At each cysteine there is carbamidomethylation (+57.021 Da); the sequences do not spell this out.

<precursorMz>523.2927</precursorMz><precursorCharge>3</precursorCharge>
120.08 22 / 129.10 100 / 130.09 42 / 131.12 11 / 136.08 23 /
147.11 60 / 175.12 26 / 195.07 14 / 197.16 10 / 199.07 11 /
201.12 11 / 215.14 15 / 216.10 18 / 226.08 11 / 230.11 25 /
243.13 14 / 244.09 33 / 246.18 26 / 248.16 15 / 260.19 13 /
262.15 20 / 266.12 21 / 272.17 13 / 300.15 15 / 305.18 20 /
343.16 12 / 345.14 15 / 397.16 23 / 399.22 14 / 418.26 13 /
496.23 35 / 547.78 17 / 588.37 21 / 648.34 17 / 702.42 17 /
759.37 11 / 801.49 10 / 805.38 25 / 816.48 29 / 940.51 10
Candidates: {"KLESVAAEHEILTK": "fairly confident, 90%"}
Modifications: none
Chemical formula: C69H118N18O23
Calculated mass: 1566.8617 Da
Matched intensity: 28%
Bonds covered: 4 of 13
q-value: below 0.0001
Source protein: Protein CIP2A (Cip2a, Q8BWY9)
Residues: 718-731
Measured neutral mass: 1566.856 Da
Assignments:
y1	147.11
y2	248.16
y8	940.51
b10++	547.78
y1-H2O	129.10
y1-NH3	130.09
Apparently also in the isolation window: AGHMVPSDQGEMALK (3+, m/z 524.25): y2 260.19, b3 266.12, b4 397.16, b5 496.23, y6 648.34

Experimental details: Species: Mus musculus. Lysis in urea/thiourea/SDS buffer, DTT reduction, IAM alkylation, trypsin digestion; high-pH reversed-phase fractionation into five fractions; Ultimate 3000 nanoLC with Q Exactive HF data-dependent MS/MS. Experimental condition: material: male germ cells; fraction: fraction 1. The digest was prepared with trypsin. The spectra come from Q Exactive HF, and fragmentation was by HCD.